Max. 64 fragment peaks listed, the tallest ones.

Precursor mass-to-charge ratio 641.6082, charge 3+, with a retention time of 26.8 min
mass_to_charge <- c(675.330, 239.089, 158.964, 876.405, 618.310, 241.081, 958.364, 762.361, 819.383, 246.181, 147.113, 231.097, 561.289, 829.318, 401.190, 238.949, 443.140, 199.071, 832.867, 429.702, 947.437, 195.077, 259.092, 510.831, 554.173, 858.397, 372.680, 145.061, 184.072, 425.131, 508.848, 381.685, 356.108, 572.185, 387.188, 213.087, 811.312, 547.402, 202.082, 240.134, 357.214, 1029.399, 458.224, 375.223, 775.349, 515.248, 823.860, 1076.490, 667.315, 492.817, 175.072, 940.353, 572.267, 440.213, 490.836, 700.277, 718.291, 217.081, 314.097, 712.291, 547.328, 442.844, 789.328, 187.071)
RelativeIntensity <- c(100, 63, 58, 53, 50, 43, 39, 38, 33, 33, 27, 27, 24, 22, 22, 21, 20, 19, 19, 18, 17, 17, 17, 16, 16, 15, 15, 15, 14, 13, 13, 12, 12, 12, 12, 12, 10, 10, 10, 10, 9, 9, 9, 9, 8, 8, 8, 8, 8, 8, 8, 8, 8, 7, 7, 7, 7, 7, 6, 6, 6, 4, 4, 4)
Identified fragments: 145.061 -> GS internal, 147.113 -> y1, 184.072 -> GGS-H2O internal, 187.071 -> GE internal, 199.071 -> SE-H2O internal, 202.082 -> GGS internal, 217.081 -> SE internal, 231.097 -> a2, 241.081 -> b2-H2O, 246.181 -> y2, 259.092 -> b2, 356.108 -> b3-H2O, 357.214 -> y3-H2O, 372.680 -> y8-H2O²⁺, 375.223 -> y3, 381.685 -> y8²⁺, 387.188 -> EKE internal, 401.190 -> y9-H2O²⁺, 429.702 -> y10-H2O²⁺, 443.140 -> b4-H2O, 458.224 -> KEEA internal, 561.289 -> y5, 572.185 -> b5-H2O, 618.310 -> y6, 667.315 -> y14²⁺, 675.330 -> y7, 700.277 -> b6-H2O, 718.291 -> b6, 762.361 -> y8, 775.349 -> y16²⁺, 819.383 -> y9, 823.860 -> y17-H2O²⁺, 829.318 -> b7-H2O, 832.867 -> y17²⁺, 858.397 -> y10-H2O, 876.405 -> y10, 947.437 -> y11, 958.364 -> b8-H2O, 1029.399 -> b9-H2O, 1076.490 -> y12
Match: EEDSEKEEAGGSGGGEEVK
Match confidence: 99%
Alternative assignments: n/a
Modifications: none | Chemical formula: C75H119N21O38 | Monoisotopic mass: 1921.8025 Da | Mass error: +0.1 ppm | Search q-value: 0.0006 | Observed mass: 1921.803 Da | Order not fixed by the main ion series: S4-E5, G15-E16

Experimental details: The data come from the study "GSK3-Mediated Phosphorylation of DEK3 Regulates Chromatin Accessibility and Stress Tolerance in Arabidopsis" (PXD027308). The sample under study is from Arabidopsis thaliana. Experimental condition: material: seedling nuclei; time: 10 days old; genotype: DEK3 T313D-GFP (phospho-mimic); treatment: GFP immunoprecipitation; extract: anti-GFP pull-down of cross-linked nuclear extract. Protein digestion was performed with trypsin. Instrument: Q Exactive, HCD.